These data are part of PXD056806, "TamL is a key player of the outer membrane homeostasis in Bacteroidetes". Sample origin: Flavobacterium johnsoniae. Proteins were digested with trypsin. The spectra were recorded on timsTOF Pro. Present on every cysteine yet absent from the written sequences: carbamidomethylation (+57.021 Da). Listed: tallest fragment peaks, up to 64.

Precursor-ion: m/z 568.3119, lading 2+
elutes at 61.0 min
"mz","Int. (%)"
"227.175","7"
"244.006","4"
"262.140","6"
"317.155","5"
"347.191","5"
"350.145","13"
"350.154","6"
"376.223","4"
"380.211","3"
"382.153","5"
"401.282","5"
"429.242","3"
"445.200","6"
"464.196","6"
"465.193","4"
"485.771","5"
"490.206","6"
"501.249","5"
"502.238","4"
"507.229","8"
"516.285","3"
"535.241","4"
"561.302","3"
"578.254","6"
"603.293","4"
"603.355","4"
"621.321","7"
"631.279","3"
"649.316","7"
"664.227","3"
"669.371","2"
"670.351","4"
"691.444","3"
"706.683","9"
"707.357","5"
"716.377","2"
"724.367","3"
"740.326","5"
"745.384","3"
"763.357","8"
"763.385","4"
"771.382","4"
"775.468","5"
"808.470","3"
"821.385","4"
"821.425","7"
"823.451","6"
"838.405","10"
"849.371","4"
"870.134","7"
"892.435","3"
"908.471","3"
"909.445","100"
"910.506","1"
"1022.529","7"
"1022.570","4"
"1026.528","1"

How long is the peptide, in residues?
Residue count: 9.

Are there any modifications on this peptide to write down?
Negative.

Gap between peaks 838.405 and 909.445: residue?
They sit 71.040 apart, and that matches alanine (A) (residue mass 71.037).

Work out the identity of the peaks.
y2 +DK: 262.140
y4 +WL: 561.302
y5 +Y: 724.367
y6 +N: 838.405
y7 +A: 909.445
y8 +I: 1022.529
b2 +II: 227.175
y6-17: 821.385

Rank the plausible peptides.
1. IIANYWLDK 0.99

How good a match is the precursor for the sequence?
The calculated m/z equals 568.3109; accordingly, the error equals +1.7 ppm.

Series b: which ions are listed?
b2.

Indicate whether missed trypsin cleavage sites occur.
Missed cleavages: none.